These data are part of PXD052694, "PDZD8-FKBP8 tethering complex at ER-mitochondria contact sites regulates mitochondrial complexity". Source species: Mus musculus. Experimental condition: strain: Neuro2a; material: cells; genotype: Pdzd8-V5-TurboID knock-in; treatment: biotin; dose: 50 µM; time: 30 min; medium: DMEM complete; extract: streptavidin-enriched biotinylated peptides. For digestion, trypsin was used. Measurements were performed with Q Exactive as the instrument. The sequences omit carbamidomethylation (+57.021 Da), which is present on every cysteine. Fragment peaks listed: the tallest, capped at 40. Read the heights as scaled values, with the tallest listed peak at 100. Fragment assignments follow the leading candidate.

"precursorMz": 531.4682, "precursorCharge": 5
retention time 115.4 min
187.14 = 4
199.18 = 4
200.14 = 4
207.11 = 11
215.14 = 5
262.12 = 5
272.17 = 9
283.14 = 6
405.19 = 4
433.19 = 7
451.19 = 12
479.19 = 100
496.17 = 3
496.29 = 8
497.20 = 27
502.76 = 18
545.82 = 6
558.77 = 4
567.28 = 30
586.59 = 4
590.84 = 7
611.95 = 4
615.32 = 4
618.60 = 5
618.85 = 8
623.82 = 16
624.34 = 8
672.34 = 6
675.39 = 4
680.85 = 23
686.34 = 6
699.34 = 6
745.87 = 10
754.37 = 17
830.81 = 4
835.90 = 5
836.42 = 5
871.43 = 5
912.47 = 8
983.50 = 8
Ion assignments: y7(2+) at 502.76, y8(2+) +E at 567.28, y9(2+) +I at 623.82, y10(2+) +N at 680.85, y11(2+) +F at 754.37, y12(2+) +Y at 835.90, y13(2+) +A at 871.43, b8 at 912.47, b9 +A at 983.50, y8-17(2+) at 558.77, y9-17(2+) at 615.32, y10-17(2+) at 672.34, y11-17(2+) at 745.87
Interpretation: NDYVHALVAYFNIEFTRCHKR
How sure: 90%
Formula: C120H177N35O32S | Theoretical neutral mass: 2652.3020 Da | Precursor mass error: +1.0 ppm | Share of listed intensity explained: 36% | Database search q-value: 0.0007 | Protein: Protein arginine N-methyltransferase 1 (Prmt1, Q9JIF0) | Protein positions: 278-298 | Protein's organism: Mus musculus | Residues whose order the peaks leave open: N1-V8, F15-R21